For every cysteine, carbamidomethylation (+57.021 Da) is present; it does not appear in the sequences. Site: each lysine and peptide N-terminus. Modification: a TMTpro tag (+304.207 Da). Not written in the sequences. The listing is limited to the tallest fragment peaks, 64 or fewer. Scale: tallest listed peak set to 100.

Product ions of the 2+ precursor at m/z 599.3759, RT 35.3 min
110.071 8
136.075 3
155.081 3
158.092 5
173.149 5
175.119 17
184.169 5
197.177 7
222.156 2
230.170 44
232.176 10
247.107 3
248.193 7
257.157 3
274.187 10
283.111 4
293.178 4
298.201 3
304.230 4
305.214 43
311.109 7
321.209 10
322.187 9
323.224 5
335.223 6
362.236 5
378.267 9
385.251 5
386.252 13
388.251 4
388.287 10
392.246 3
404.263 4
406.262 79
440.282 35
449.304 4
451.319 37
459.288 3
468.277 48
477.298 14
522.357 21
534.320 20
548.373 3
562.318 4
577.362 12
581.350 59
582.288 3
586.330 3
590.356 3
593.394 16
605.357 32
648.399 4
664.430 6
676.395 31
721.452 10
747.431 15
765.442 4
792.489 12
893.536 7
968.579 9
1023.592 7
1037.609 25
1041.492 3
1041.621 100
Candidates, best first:
1) TAGAAAK - 99%
Modifications: only the fixed ones
Theoretical neutral mass: 1196.7374 Da
Precursor mass error: -0.1 ppm
Share of listed intensity explained: 41%
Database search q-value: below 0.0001
From protein: Histone H1.1 (H1-1, P43275)
Observed mass: 1196.737 Da
Stretches of unproven order: none
Ions assigned:
305.214  tag ion
378.267  a1
406.262  b1
449.304  a2
451.319  y1
459.288  b2-H2O
477.298  b2
522.357  y2
534.320  b3
577.362  a4
593.394  y3
605.357  b4
648.399  a5
664.430  y4
676.395  b5
721.452  y5
747.431  b6
792.489  y6

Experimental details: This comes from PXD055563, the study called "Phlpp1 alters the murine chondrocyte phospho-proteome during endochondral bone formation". Source organism: Mus musculus. Experimental condition: material: chondrocytes; extract: total protein (unenriched); fraction: 09. Protease: trypsin. Spectrometer: Orbitrap Fusion Lumos.